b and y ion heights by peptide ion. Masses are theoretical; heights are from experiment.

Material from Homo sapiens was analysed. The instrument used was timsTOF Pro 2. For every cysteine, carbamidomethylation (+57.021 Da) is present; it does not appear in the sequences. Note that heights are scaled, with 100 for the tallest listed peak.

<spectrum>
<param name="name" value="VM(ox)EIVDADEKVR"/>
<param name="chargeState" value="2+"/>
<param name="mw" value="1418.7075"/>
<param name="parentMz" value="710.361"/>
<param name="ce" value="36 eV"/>
<peak_mz>489.238 588.306 717.389 832.416 931.484 1173.611</peak_mz>
<ab>87 60 40 100 47 70</ab>
<ann>"b4" "b5" "y6" "y7" "y8" "y10"</ann>
</spectrum>

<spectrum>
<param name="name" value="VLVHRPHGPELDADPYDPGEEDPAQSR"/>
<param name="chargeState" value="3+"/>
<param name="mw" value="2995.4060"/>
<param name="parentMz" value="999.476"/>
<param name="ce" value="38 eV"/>
<peak_mz>558.299 605.388 768.900 988.433 1085.486</peak_mz>
<ab>60 59 100 64 24</ab>
<ann>"y5" "b5" "b14++" "y9" "y10"</ann>
</spectrum>

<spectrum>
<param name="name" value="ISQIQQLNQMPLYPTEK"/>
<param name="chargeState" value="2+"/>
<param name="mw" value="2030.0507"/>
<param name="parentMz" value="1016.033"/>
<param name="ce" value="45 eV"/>
<peak_mz>329.182 442.266 474.256 570.325 698.383 750.403 811.467 847.456 925.510 978.496 1053.569 1184.609 1220.598 1461.741 1557.809 1589.799</peak_mz>
<ab>56 69 100 67 71 55 61 30 30 76 55 67 39 35 24 47</ab>
<ann>"b3" "b4" "y4" "b5" "b6" "y6" "b7" "y7" "b8" "y8" "b9" "b10" "y10" "y12" "b13" "y13"</ann>
</spectrum>

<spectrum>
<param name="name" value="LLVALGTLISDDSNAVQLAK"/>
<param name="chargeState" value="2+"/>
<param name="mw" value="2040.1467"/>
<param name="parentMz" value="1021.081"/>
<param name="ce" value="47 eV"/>
<peak_mz>331.234 397.281 459.293 510.365 567.386 629.398 668.434 781.518 830.473 894.602 945.500 981.634 1060.527 1147.559 1260.643 1373.727 1474.775 1531.796 1582.869</peak_mz>
<ab>68 36 62 36 46 78 79 100 82 71 61 51 30 12 65 44 44 28 25</ab>
<ann>"y3" "b4" "y4" "b5" "b6" "y6" "b7" "b8" "y8" "b9" "y9" "b10" "y10" "y11" "y12" "y13" "y14" "y15" "b16"</ann>
</spectrum>

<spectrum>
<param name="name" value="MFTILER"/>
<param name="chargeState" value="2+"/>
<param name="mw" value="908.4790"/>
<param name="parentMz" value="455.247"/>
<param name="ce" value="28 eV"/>
<peak_mz>380.164 417.246 530.330 631.377 778.446</peak_mz>
<ab>24 33 30 100 36</ab>
<ann>"b3" "y3" "y4" "y5" "y6"</ann>
</spectrum>

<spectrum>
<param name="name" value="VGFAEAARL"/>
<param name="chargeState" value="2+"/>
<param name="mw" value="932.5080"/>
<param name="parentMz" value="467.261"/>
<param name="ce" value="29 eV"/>
<peak_mz>304.166 359.240 430.277 559.320 630.357 777.425 834.447</peak_mz>
<ab>17 25 34 57 100 43 43</ab>
<ann>"b3" "y3" "y4" "y5" "y6" "y7" "y8"</ann>
</spectrum>

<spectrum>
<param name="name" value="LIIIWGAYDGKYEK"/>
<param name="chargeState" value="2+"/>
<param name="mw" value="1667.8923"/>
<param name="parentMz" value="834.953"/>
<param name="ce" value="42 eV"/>
<peak_mz>227.175 340.259 453.344 1216.563 1329.647 1442.731</peak_mz>
<ab>48 92 92 100 38 10</ab>
<ann>"b2" "b3" "b4" "y10" "y11" "y12"</ann>
</spectrum>

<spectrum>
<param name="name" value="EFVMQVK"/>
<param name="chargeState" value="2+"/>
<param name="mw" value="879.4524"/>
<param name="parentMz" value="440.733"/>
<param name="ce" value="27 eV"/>
<peak_mz>246.181 277.118 374.240 505.280 507.227 604.349 751.417</peak_mz>
<ab>17 43 40 100 44 60 44</ab>
<ann>"y2" "b2" "y3" "y4" "b4" "y5" "y6"</ann>
</spectrum>

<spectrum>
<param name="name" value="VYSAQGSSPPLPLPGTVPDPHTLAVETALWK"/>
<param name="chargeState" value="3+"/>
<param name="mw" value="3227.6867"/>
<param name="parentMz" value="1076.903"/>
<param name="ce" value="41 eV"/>
<peak_mz>549.267 683.380 780.352 789.420 917.509 966.515 974.458 1030.593 1071.583 1225.178 1268.694 1268.700 1340.721</peak_mz>
<ab>64 75 73 15 56 63 32 30 75 91 13 43 100</ab>
<ann>"b5" "y12++" "b8" "y14++" "y8" "y18++" "b10" "y9" "y20++" "y23++" "y24++" "y11" "y26++"</ann>
</spectrum>

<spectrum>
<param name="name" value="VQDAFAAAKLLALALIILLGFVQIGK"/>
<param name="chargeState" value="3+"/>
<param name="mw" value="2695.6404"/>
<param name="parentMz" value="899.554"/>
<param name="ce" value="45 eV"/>
<peak_mz>317.218 431.263 544.345 600.343 632.304 656.885 692.403 748.435 805.487 861.519 862.029 974.603 1015.557 1087.687 1312.762 1313.855</peak_mz>
<ab>41 59 30 92 47 79 100 55 62 40 88 47 39 31 38 21</ab>
<ann>"y3" "y8++" "y5" "b12++" "b6" "b13++" "b14++" "y7" "b16++" "y8" "b17++" "y9" "b10" "y10" "b13" "y12"</ann>
</spectrum>

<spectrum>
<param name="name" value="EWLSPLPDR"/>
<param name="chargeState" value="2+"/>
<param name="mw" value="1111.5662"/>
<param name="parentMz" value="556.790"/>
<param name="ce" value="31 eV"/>
<peak_mz>316.129 387.199 500.283 516.245 597.336 684.367 797.452 823.435</peak_mz>
<ab>52 45 41 51 86 100 33 33</ab>
<ann>"b2" "y3" "y4" "b4" "y5" "y6" "y7" "b7"</ann>
</spectrum>

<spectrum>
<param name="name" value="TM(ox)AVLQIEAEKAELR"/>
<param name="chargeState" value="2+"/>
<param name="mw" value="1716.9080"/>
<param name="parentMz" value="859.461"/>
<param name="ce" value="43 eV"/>
<peak_mz>288.203 320.127 419.196 488.283 532.280 616.378 660.339 773.423 816.457 945.500 1058.584 1186.643 1299.727 1301.677 1469.832</peak_mz>
<ab>100 85 83 49 49 33 52 65 56 72 53 51 73 23 41</ab>
<ann>"y2" "b3" "b4" "y4" "b5" "y5" "b6" "b7" "y7" "y8" "y9" "y10" "y11" "b12" "y13"</ann>
</spectrum>